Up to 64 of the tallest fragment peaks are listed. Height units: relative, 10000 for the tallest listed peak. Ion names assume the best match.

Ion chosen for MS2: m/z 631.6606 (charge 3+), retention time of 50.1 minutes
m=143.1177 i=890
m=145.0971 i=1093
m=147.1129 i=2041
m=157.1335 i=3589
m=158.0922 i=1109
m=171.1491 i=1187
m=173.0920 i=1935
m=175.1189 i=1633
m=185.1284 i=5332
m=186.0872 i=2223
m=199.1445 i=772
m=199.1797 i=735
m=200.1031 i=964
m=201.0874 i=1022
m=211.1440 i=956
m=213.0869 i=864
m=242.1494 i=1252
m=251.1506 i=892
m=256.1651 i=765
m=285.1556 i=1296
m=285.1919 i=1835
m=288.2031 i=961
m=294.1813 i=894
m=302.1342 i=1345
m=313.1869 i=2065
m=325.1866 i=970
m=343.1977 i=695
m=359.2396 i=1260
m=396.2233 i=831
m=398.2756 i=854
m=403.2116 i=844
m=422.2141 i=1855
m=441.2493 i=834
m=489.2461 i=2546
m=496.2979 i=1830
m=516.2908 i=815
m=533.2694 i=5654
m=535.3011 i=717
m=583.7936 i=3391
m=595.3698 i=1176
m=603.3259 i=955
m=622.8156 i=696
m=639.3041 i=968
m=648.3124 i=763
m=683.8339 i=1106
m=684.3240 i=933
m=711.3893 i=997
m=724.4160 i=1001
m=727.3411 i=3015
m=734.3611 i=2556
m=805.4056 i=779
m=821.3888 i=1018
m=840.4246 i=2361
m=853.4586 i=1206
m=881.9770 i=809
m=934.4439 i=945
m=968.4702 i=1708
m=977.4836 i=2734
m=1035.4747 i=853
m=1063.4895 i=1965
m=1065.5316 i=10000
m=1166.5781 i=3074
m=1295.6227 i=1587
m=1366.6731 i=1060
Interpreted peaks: 175.1189 y1, 288.2031 y2, 359.2396 y3, 496.2979 y4, 595.3698 y5, 724.4160 y6, 853.4586 y7, 968.4702 y8, 1065.5316 y9, 533.2694 y9^2, 1166.5781 y10, 583.7936 y10^2, 1295.6227 y11, 648.3124 y11^2, 683.8339 y12^2, 734.3611 y13^2, 185.1284 b2, 256.1651 b3, 313.1869 b4, 158.0922 y1-NH3, 639.3041 y11-H2O^2, 157.1335 a2, 285.1919 a4, 145.0971 int TA-CO, 173.0920 int TA, 200.1031 int AAG, 201.0874 int AE, 213.0869 int PD, 242.1494 int AGL, 302.1342 int TAE, 343.1977 int AGLT
Top hit: IAAGLTAETPDEEVHALR
Conf.: 0.99
Chemical formula: C81H133N23O29
Share of listed intensity explained: 61%
Bonds covered: 16 of 17
Protein match: CHAD domain containing protein (Pden_0072, A1AY45)
Protein positions: 375-392
Protein's organism: Paracoccus denitrificans
Measured neutral mass: 1891.960 Da
Order not fixed by the main ion series: I1-A2

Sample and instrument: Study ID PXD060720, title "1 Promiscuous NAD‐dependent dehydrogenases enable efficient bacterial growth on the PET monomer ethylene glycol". Sample species: Paracoccus denitrificans SD1. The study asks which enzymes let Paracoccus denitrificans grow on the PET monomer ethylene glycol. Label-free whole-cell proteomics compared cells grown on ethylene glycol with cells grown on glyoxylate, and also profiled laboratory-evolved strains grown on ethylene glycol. The sample: material: cells. Proteins were proteolysed with trypsin. Mass spectrometer Orbitrap Exploris 480, fragmentation HCD.